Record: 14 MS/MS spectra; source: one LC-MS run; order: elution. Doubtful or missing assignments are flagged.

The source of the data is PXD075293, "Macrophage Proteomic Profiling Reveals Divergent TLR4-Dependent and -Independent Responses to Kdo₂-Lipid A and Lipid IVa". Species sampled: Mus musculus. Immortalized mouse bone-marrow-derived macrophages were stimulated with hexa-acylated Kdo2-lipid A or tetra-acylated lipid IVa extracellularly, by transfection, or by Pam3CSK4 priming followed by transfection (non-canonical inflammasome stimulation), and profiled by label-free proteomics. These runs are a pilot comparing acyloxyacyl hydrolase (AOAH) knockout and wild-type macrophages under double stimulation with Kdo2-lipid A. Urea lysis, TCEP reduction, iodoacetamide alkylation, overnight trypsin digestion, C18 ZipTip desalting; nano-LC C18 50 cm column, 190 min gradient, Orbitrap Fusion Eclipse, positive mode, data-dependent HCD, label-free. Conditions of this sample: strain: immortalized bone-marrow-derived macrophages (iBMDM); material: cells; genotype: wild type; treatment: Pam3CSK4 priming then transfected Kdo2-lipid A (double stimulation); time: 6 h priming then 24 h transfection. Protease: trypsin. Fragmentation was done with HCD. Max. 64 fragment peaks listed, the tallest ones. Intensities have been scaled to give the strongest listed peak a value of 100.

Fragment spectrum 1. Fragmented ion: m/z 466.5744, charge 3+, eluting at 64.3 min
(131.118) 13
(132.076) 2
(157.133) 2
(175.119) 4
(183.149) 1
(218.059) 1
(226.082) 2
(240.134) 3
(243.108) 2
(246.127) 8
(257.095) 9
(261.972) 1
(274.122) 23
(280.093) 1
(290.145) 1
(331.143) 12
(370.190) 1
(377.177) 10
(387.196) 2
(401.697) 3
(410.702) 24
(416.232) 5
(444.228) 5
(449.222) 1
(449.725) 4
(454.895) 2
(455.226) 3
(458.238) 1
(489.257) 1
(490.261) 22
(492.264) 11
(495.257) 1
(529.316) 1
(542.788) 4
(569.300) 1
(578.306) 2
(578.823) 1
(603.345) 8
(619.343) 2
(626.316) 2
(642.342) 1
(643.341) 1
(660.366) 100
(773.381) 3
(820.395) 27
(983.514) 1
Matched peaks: y1 at 175.119, y3 at 489.257, y4 at 626.316, y5 at 773.381, y5^2 at 387.196, y7 at 983.514, y7^2 at 492.264, y8^2 at 542.788, y9^2 at 578.306, b2 at 243.108, y9-H2O^2 at 569.300, b2-NH3 at 226.082
Candidate: NQATPIFHQWR (90%)
PTMs: none; Bonds covered: 7 of 10; Taxon: Mus musculus; Residues whose order the peaks leave open: N1-Q2, P5-I6, Q9-W10

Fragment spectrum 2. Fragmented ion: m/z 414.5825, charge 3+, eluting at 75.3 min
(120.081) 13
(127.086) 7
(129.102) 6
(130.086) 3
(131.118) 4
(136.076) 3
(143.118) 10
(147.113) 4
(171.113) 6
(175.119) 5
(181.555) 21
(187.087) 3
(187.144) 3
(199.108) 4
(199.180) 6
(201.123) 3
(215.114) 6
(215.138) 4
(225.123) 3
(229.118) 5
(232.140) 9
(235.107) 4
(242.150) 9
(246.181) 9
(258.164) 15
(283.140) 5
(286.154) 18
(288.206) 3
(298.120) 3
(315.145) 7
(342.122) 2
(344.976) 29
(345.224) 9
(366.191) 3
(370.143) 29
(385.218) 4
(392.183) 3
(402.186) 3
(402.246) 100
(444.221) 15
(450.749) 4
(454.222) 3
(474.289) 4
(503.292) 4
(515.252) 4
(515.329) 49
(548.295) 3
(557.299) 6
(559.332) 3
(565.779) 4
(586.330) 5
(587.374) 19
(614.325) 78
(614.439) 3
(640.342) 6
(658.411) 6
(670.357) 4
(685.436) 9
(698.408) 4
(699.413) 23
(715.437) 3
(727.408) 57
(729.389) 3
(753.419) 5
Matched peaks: y1 at 175.119, y2 at 232.140, y3 at 345.224, y4 at 402.246, y5 at 515.329, y7 at 685.436, b4 at 444.221, b5 at 557.299, b6 at 614.325, b7 at 727.408, y2-NH3 at 215.114, y4-NH3 at 385.218, a6 at 586.330, a7 at 699.413, int. LG-CO at 143.118, int. LG at 171.113, int. TL-CO at 187.144, int. TL at 215.138
Candidate: RGETLGIIGLGR (99%)
PTMs: none; Bonds covered: 8 of 11; Taxon: Mus musculus; Residues whose order the peaks leave open: R1-T4

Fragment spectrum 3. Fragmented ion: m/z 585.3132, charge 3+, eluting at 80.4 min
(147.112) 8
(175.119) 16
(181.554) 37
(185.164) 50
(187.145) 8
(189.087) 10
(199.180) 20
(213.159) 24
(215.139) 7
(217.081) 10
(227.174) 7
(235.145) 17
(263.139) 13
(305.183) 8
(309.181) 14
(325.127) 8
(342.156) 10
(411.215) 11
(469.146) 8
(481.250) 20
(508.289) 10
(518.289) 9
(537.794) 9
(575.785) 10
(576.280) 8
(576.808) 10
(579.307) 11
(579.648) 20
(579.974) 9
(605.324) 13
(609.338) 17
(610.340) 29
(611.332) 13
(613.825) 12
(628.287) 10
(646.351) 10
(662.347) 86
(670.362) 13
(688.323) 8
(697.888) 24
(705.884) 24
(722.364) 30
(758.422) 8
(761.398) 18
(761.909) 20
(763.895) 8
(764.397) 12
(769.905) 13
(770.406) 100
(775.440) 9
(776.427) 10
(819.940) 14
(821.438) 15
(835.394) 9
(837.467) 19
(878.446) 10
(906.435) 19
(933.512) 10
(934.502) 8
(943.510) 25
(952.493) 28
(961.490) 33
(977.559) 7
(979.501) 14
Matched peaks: y1 at 147.112, y3 at 305.183, y6 at 518.289, y7 at 605.324, y8 at 662.347, y9 at 775.440, y11 at 933.512, b2 at 342.156, b6 at 722.364, b7 at 821.438, b7^2 at 411.215, b8 at 878.446, b9 at 979.501, y16-H2O^2 at 697.888, b9-H2O at 961.490, b9-H2O^2 at 481.250, b10-H2O^2 at 537.794, precursor-H2O^3 at 579.307, precursor-NH3^3 at 579.648
Candidate: FH(cam)PPSVVGTLGSAAAASK (45%); or (cam)-FHPPSVVGTLGSAAAASK (30%)
The peaks do not settle the modification site.

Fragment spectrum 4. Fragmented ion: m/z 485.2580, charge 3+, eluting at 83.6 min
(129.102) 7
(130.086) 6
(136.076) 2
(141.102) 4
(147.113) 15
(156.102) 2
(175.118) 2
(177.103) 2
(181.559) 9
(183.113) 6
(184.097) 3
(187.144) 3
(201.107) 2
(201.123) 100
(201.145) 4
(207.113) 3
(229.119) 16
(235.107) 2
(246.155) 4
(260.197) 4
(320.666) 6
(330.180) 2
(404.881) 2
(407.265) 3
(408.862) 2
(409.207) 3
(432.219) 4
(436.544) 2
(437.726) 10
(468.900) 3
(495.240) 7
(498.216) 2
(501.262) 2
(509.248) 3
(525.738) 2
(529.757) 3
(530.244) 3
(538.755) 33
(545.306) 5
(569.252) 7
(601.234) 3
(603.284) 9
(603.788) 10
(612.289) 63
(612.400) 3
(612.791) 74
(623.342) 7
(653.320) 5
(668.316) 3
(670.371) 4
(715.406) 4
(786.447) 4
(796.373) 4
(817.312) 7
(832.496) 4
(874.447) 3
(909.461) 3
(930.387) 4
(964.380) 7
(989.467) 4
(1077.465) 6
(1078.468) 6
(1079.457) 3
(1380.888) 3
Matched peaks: y1 at 175.118, y2 at 246.155, y4 at 432.219, y5 at 545.306, y7 at 715.406, y8 at 786.447, b4 at 498.216, b5 at 569.252, b6 at 668.316, b8 at 796.373, b9 at 909.461
Candidate: (cam)-HVGM(ox)AVAGLLADAR (35%)

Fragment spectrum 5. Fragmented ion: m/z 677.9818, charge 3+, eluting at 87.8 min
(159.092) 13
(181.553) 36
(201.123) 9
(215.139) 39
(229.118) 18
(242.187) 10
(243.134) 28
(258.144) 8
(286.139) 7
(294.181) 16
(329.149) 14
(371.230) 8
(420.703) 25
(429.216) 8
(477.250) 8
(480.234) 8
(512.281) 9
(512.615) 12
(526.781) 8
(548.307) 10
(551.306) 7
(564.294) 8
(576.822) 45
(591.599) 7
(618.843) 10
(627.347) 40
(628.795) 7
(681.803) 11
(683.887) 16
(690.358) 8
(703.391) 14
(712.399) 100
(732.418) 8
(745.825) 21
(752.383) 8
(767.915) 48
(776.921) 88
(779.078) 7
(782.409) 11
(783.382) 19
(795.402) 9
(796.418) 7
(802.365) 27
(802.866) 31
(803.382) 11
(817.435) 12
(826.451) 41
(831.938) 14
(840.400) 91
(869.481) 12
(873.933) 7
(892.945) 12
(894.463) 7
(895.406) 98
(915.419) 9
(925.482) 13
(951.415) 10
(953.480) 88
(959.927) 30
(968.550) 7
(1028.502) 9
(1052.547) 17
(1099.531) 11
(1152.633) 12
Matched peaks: y2 at 294.181, y12^2 at 745.825, y13^2 at 802.365, y14^2 at 895.406, y15^2 at 959.927, b2 at 243.134, b3 at 429.216, y15-NH3^2 at 951.415, a2 at 215.139, imm. W at 159.092, y13^2 isotope at 802.866
Candidate: IEWLESH(cam)QDADIEDFK (10%); or IEWLESHQDADIE(cam)DFK (5%); or IEWLE(cam)SHQDADIEDFK (5%); or IEWLESHQDADIED(cam)FK (5%)
The peaks do not settle the modification site.

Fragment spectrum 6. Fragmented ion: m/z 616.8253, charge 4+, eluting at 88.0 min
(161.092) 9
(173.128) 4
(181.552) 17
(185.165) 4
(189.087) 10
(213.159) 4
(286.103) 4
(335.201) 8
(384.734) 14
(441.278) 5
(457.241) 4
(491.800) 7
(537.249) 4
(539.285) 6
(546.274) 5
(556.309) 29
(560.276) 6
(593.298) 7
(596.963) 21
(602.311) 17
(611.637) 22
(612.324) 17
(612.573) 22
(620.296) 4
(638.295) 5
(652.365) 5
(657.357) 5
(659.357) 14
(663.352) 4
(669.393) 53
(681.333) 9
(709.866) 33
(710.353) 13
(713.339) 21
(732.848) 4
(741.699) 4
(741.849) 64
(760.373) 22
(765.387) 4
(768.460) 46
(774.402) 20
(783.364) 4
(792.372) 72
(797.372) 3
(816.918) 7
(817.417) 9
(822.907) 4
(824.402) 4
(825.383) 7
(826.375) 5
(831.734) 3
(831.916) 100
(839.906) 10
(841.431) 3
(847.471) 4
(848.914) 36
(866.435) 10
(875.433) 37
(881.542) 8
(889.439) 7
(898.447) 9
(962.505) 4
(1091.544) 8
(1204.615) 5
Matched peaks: y4 at 537.249, y5 at 638.295, y11^2 at 620.296, y12^2 at 713.339, y13^2 at 741.849, y14^2 at 792.372, y15^2 at 848.914, y16^2 at 898.447, b4 at 457.241, b5 at 556.309, b6 at 669.393, b6^2 at 335.201, b7 at 768.460, b7^2 at 384.734, b8 at 881.542, b8^2 at 441.278, b9^2 at 491.800, y13-H2O^2 at 732.848, y14-CH4SO^2 at 760.373, y14-H2O^2 at 783.364, y15-CH4SO^2 at 816.918, y15-H2O^2 at 839.906, y16-H2O^2 at 889.439, b5-NH3 at 539.285, b6-NH3 at 652.365, precursor-H2O^4 at 612.324, precursor-NH3^4 at 612.573, int. VI-CO at 185.165, int. VI at 213.159, y15-CH4SO^2 isotope at 817.417
Candidate: K(cam)GDVVIVLTGWRPGSGFTNTM(ox)R (25%); or KGD(cam)VVIVLTGWRPGSGFTNTM(ox)R (10%)
The peaks do not settle the modification site.

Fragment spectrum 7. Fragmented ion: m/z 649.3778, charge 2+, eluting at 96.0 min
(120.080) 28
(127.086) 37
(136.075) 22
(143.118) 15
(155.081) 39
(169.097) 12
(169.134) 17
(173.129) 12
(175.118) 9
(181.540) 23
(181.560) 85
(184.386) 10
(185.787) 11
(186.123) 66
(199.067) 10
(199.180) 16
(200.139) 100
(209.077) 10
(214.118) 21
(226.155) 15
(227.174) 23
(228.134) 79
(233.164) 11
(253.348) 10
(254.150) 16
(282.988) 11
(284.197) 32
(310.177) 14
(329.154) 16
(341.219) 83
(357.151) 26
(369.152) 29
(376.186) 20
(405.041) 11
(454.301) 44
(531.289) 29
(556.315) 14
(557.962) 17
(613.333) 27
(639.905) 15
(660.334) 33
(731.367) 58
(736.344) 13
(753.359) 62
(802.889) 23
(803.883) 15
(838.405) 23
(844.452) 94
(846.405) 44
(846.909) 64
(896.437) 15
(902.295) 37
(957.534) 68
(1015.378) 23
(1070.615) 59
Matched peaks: y1 at 175.118, y5 at 531.289, y6 at 660.334, y7 at 731.367, y8 at 844.452, y9 at 957.534, y10 at 1070.615, b2 at 228.134, b3 at 341.219, b4 at 454.301, a2 at 200.139
Candidate: NIIIIAEGAIDR (99%)
PTMs: none; Bonds covered: 7 of 11; Taxon: Mus musculus; Residues whose order the peaks leave open: N1-I2, G8-D11

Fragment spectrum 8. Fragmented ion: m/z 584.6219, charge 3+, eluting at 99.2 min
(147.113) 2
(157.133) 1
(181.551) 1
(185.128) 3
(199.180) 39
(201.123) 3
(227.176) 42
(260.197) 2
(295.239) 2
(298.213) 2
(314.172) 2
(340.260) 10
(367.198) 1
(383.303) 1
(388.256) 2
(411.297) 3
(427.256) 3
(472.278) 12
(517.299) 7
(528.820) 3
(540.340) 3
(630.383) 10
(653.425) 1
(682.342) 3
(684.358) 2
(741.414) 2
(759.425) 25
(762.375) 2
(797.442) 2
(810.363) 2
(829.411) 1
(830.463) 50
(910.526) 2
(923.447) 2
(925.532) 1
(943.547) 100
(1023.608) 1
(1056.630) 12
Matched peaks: y1 at 147.113, y5 at 682.342, y6 at 829.411, y12^2 at 762.375, b7 at 810.363, b8 at 923.447, a2 at 201.123
Candidate: DLISHDELFSD(cam)IYK (15%); or DLISHDELFSDIYK(cam) (15%)
The peaks do not settle the modification site.

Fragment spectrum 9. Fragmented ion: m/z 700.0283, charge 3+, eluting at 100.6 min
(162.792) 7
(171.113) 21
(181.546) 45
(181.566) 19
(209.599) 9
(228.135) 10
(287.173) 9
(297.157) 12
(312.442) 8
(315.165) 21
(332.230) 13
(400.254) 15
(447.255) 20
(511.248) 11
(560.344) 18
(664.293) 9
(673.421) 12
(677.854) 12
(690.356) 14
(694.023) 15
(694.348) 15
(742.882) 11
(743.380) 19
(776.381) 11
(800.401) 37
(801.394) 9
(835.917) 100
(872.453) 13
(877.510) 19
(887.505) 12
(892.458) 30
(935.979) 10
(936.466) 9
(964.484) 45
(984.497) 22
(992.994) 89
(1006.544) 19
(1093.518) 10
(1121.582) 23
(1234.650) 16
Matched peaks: y2 at 332.230, y3 at 447.255, y4 at 560.344, y5 at 673.421, y7 at 877.510, y8 at 1006.544, y9 at 1121.582, y10 at 1234.650, y12^2 at 742.882, y13^2 at 800.401, y14^2 at 835.917, y15^2 at 892.458, y16^2 at 935.979, y17^2 at 964.484, y18^2 at 992.994, b2 at 171.113, b3 at 228.135, b4 at 315.165, y11-H2O^2 at 690.356, y18-NH3^2 at 984.497, b4-H2O at 297.157, a4 at 287.173, precursor-H2O^3 at 694.023, precursor-NH3^3 at 694.348, y12^2 isotope at 743.380
Candidate: LGGSLADSYLDEGFLLDK(cam)K (70%); or LGGSLADSYLDEGFLLDKK(cam) (5%)
The peaks do not settle the modification site.

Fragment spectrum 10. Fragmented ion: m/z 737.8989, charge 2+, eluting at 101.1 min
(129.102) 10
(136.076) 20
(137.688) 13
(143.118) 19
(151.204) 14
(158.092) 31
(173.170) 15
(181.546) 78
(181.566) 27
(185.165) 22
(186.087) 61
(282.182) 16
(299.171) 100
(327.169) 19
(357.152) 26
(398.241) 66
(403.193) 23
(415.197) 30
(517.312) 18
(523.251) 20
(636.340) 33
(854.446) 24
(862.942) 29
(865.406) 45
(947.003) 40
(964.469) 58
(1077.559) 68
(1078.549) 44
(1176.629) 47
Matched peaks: y5 at 523.251, y6 at 636.340, y8 at 865.406, y9 at 964.469, y10 at 1077.559, y11 at 1176.629, b2 at 186.087, b3 at 299.171, b4 at 398.241, y1-H2O at 129.102, a2 at 158.092
Candidate: (cam)-GALVIVNDLGGDFK (70%)

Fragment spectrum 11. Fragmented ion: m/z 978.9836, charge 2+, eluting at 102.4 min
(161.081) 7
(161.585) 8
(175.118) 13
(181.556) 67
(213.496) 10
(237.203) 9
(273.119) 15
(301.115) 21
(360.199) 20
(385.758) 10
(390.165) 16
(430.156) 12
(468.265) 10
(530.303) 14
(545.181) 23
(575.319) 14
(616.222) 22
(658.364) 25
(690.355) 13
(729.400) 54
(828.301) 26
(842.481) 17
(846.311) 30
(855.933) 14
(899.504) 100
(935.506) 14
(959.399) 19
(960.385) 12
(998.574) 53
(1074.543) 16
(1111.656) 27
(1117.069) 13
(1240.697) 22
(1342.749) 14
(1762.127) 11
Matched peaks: y1 at 175.118, y3 at 360.199, y5 at 530.303, y6 at 658.364, y7 at 729.400, y8 at 842.481, y9 at 899.504, y10 at 998.574, y11 at 1111.656, y12 at 1240.697, b2 at 301.115, b3 at 430.156, b4 at 545.181, b5 at 616.222, b7 at 846.311, b8 at 959.399, b7-H2O at 828.301, a2 at 273.119
Candidate: (cam)-NEEDATELVGLAQAVNAR (75%)

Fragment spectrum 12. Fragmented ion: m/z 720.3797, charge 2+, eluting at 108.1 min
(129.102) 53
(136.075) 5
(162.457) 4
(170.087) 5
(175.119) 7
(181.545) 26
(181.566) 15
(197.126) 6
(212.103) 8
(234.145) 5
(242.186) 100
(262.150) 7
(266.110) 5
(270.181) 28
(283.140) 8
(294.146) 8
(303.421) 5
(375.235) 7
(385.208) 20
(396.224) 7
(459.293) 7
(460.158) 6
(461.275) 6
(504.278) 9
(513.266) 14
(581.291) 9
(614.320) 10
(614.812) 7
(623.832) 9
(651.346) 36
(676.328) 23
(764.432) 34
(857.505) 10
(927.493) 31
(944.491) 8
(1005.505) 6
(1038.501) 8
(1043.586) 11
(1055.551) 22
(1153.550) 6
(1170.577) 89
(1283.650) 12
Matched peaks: y1 at 175.119, y2 at 262.150, y3 at 375.235, y4 at 504.278, y5 at 651.346, y6 at 764.432, y7 at 927.493, y8 at 1055.551, y9 at 1170.577, b2 at 270.181, b3 at 385.208, b4 at 513.266, b5 at 676.328, y9-NH3 at 1153.550, a1 at 129.102, a2 at 242.186, imm. Y at 136.075
Candidate: (cam)-VLDQYIFELSR (70%)

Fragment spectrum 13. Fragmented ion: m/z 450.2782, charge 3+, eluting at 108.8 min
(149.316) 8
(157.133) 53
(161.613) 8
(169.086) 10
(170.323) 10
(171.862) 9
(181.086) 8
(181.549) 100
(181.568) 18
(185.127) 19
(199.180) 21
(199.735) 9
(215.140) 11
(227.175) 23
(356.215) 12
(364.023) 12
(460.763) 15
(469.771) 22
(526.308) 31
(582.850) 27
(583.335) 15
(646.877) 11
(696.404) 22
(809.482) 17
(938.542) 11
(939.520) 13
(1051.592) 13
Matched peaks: y5 at 696.404, y6 at 809.482, y7 at 938.542, y7^2 at 469.771, y8^2 at 526.308, y9^2 at 582.850, b2 at 185.127, y7-H2O^2 at 460.763, a2 at 157.133, int. LL-CO at 199.180, int. LL at 227.175, int. LLE at 356.215
Candidate: ALLLEILH(cam)EIK (45%); or ALLLEILHE(cam)IK (25%)
The peaks do not settle the modification site.

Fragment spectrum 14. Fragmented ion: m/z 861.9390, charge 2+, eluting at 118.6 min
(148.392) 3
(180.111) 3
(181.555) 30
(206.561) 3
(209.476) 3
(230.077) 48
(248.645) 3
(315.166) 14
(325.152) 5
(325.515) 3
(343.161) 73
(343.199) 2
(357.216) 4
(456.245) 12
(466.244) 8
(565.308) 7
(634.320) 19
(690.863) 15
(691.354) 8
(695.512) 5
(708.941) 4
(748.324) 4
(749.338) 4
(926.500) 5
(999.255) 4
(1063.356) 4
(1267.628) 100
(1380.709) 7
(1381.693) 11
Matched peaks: y4 at 466.244, y5 at 565.308, y8 at 926.500, y11 at 1267.628, y11^2 at 634.320, y12 at 1380.709, y12^2 at 690.863, b2 at 230.077, b3 at 343.161, b4 at 456.245, b3-H2O at 325.152, a3 at 315.166
Candidate: (cam)-DGLLPEDTFIVGYAR (30%); or D(cam)GLLPEDTFIVGYAR (5%)
The peaks do not settle the modification site.